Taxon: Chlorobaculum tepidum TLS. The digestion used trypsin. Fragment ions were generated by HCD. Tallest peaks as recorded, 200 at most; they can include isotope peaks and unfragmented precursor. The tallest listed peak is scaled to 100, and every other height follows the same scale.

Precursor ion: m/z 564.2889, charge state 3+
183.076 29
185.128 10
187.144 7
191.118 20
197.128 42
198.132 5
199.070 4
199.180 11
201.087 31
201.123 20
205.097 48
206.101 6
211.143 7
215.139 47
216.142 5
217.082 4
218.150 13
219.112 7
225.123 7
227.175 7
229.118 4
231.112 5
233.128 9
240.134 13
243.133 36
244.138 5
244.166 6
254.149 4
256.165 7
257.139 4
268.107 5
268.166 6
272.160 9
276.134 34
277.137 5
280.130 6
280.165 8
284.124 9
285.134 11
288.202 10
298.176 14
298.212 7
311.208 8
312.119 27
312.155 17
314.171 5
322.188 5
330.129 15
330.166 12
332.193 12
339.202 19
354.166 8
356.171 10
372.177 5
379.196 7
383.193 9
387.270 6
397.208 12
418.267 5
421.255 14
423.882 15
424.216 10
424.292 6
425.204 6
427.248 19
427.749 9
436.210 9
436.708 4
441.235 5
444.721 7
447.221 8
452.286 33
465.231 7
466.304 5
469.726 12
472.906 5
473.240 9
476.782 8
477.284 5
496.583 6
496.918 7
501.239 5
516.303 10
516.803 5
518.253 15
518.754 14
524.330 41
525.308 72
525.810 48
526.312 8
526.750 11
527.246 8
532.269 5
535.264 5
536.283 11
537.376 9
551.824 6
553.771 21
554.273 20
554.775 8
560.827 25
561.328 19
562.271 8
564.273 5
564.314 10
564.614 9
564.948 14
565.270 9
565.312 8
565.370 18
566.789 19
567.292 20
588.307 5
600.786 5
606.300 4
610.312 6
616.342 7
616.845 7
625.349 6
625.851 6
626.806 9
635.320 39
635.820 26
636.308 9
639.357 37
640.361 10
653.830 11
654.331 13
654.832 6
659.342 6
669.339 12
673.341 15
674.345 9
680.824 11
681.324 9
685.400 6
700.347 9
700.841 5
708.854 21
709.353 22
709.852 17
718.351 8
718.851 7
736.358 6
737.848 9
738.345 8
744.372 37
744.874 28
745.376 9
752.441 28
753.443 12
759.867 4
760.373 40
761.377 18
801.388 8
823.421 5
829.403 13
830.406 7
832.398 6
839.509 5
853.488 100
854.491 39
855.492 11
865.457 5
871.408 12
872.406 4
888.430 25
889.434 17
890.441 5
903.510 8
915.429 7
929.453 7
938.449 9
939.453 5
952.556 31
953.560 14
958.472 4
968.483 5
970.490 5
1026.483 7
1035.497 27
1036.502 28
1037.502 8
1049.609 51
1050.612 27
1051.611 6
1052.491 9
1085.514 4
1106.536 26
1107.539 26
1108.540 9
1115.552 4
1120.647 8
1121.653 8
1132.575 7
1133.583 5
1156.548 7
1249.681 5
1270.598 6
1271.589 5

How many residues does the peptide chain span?
The peptide is 15 residues long.

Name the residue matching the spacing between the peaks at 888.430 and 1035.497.
Difference 147.067, in line with phenylalanine (F) (residue mass 147.068).

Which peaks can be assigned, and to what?
| m/z | ion |
|---|---|
| 256.165 | b3 |
| 322.188 | y2 |
| 372.177 | y6-17^2 |
| 421.255 | y3 |
| 436.210 | y7-17^2 |
| 436.708 | y7-17^2 isotope |
| 444.721 | y7^2 |
| 518.253 | y8^2 |
| 518.754 | y8^2 isotope |
| 536.283 | y4 |
| 553.771 | y9^2 |
| 554.273 | y9^2 isotope |
| 554.775 | y9^2 2nd isotope |
| 610.312 | y10^2 |
| 626.806 | b12-18^2 |
| 653.830 | y11^2 |
| 654.331 | y11^2 isotope |
| 654.832 | y11^2 2nd isotope |
| 673.341 | y5 |
| 674.345 | y5 isotope |
| 718.351 | y12^2 |
| 718.851 | y12^2 isotope |
| 760.373 | y6 |
| 761.377 | y6 isotope |
| 871.408 | y7-17 |
| 872.406 | y7-17 isotope |
| 888.430 | y7 |
| 889.434 | y7 isotope |
| 890.441 | y7 2nd isotope |
| 1035.497 | y8 |
| 1036.502 | y8 isotope |
| 1037.502 | y8 2nd isotope |
| 1106.536 | y9 |
| 1107.539 | y9 isotope |
| 1108.540 | y9 2nd isotope |
| 1270.598 | b12 |

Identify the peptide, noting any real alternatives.
  AALESIAFQSHDVFR	confident, 99%
Probable second peptide in the scan: EAEIEAPVTLDHVLR, 3+, precursor 564.64. Ions: b2 201.087, y2 288.202, b3 330.129, y3 387.270, y4 524.330, y5 639.357, y6 752.441, y7 853.488, y8 952.556, y9 1049.609, y10 1120.647, y11 1249.681